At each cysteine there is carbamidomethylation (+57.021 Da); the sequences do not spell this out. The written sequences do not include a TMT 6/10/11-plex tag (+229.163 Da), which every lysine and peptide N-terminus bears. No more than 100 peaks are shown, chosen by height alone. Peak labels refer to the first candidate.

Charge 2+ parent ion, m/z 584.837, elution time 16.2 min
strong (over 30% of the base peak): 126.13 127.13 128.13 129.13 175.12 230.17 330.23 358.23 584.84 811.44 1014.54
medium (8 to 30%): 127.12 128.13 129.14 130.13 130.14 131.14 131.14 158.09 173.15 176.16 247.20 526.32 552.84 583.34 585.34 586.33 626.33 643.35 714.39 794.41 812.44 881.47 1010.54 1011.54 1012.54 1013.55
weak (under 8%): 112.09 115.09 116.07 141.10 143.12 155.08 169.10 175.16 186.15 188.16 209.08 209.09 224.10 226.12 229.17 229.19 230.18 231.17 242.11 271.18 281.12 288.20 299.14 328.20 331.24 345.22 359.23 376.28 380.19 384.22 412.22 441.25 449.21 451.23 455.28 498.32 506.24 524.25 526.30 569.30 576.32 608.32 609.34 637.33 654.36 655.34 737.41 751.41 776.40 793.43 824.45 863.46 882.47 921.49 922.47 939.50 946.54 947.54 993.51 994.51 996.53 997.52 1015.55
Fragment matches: imm. R-NH3 at 112.09, reporter at 126.13, reporter at 127.12, reporter at 127.13, reporter at 128.13, reporter at 128.13, reporter at 129.13, reporter at 129.14, reporter at 130.13, reporter at 130.14, reporter at 131.14, reporter at 131.14, int PA-CO at 141.10, int GP at 155.08, y1-NH3 at 158.09, int PA at 169.10, y1 at 175.12, int PGS-H2O at 224.10, int PAG at 226.12, tag ion at 230.17, tag ion iso1 at 231.17, int PGS at 242.11, y2-NH3 at 271.18, y2 at 288.20, int GPGS at 299.14, y3-NH3 at 328.20, a1 at 330.23, a1 iso1 at 331.24, y3 at 345.22, b1 at 358.23, b1 iso1 at 359.23, int PAGPG at 380.19, int PGSGI at 412.22, b2 at 455.28, a3 at 498.32, b3 at 526.32, y6-NH3 at 569.30, parent-NH3++ at 576.32, parent++ at 584.84, parent++ iso1 at 585.34, y7-NH3 at 626.33, y7 at 643.35, y8 at 714.39, b6 at 737.41, y9-H2O at 793.43, y9-NH3 at 794.41, y9 at 811.44, y9 iso1 at 812.44, b7 at 824.45, b8-H2O at 863.46, b8 at 881.47, b8 iso1 at 882.47
Ranking:
  QPAGPGSGIR (99%)
Modifications: only the fixed ones
Formula: C47[13C]4H86N15[15N]O15
Matched intensity: 73%
Bond coverage: 7 of 9
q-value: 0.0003
Source protein: Inactive C-alpha-formylglycine-generating enzyme 2 (SUMF2, Q8NBJ7)
Location: 128-137
Taxon: Homo sapiens

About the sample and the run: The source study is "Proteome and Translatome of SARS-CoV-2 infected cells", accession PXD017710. The sample was prepared from Homo sapiens. The sample: run type: fraction series; material: cells; fraction: 4. The protein sample was treated with trypsin for digestion. Spectra were acquired by HCD fragmentation; the instrument was Q Exactive HF.